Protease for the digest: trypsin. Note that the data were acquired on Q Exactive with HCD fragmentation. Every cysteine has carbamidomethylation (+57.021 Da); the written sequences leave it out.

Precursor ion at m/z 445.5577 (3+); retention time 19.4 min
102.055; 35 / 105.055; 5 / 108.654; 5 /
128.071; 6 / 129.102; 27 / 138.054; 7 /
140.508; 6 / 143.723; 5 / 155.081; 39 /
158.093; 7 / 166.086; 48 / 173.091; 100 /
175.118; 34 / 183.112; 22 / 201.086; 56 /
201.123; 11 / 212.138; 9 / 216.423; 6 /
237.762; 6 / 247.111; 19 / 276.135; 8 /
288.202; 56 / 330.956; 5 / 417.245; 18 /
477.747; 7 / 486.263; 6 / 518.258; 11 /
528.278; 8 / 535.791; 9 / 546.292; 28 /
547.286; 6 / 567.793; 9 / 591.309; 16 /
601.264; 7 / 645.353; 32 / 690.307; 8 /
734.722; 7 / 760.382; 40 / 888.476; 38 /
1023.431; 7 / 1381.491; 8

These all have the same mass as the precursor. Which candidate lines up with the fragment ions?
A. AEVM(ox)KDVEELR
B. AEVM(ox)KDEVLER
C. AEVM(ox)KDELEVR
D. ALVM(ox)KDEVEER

The peptide is AEVM(ox)KDVEELR (A).

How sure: very high, 99%
Fragment annotation: immonium E 102.06; y(1)-NH3 158.09; a(2) 173.09; y(1) 175.12; b(2) 201.09; internal VM(ox) 247.11; internal M(ox)K 276.14; y(2) 288.20; y(3) 417.25; y(8)-CH4SO++ 486.26; y(8)++ 518.26; y(4)-H2O 528.28; y(9)-CH4SO++ 535.79; y(4) 546.29; y(9)++ 567.79; y(5) 645.35; b(6) 690.31; y(6) 760.38; y(7) 888.48